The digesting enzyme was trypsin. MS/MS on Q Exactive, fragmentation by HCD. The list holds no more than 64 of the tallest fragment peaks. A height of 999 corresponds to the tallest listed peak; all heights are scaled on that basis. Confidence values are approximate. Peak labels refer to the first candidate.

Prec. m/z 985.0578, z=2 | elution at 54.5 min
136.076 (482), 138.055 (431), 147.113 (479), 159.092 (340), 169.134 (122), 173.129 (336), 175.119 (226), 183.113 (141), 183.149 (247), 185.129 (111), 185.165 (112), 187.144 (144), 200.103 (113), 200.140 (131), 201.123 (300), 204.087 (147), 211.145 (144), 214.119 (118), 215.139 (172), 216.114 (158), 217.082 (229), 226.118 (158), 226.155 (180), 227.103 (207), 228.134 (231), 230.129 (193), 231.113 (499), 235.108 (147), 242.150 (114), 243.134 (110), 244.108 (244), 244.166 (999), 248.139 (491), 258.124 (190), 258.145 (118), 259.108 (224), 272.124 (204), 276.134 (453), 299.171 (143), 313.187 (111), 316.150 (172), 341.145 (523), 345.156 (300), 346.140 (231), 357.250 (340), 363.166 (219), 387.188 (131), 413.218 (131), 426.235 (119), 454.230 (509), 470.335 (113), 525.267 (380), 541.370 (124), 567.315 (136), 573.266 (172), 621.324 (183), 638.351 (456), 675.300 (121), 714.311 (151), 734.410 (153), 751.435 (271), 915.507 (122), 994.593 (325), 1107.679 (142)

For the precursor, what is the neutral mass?
1968.101 Da. Working: subtract the proton mass 1.00728 from the m/z, then multiply by 2.

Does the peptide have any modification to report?
No, there is none to report.

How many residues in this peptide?
Residue count: 18.

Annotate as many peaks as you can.
147.113 = y1, 244.166 = y2, 357.250 = y3, 470.335 = y4, 541.370 = y5, 994.593 = y9, 1107.679 = y10, 276.134 = b2, 363.166 = b3, 226.155 = y2-H2O, 258.124 = b2-H2O, 259.108 = b2-NH3, 345.156 = b3-H2O, 346.140 = b3-NH3, 573.266 = b5-H2O, 675.300 = b6-NH3, 248.139 = a2, 299.171 = int(NIA), 316.150 = int(SLD), 341.145 = int(PEN), 387.188 = int(LDTG), 454.230 = int(LPEN), 525.267 = int(PENIA), 638.351 = int(PENIAI)

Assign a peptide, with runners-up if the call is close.
- QFSLDTGILPENIAILPK (confidence 0.99)